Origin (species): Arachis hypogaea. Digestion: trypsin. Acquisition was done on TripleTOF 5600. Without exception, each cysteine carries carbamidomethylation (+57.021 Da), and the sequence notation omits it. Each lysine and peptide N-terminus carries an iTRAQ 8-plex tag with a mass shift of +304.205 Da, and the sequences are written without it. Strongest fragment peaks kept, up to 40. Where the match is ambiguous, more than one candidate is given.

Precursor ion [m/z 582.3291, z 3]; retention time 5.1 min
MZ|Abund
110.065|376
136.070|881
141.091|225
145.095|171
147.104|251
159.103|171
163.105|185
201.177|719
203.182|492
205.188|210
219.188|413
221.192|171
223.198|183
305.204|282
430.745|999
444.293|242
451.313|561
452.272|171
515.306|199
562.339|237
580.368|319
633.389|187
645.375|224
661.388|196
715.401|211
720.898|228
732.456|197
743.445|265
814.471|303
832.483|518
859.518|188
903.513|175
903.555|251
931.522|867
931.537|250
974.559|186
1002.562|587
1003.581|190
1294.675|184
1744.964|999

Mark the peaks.
430.75 → b5++
451.31 → y1
562.34 → y2-H2O
580.37 → y2
633.39 → a3
661.39 → b3
715.40 → b4-NH3
814.47 → y4
931.52 → b6
1002.56 → b7
1294.68 → b9

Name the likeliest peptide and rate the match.
RAEAQAAYEK (98%)

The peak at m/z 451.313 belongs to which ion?
For m/z 451.313, the assignment is y1: the last residue (K), charge 1+.

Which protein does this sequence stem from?
STI1 domain-containing protein (Ahy_A01g002628, A0A445ERB3), residues 262 to 271 (not unique: other genes encoding it, 1).

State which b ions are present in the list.
b3, b5, b6, b7 and b9.

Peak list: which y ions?
y1, y2 and y4.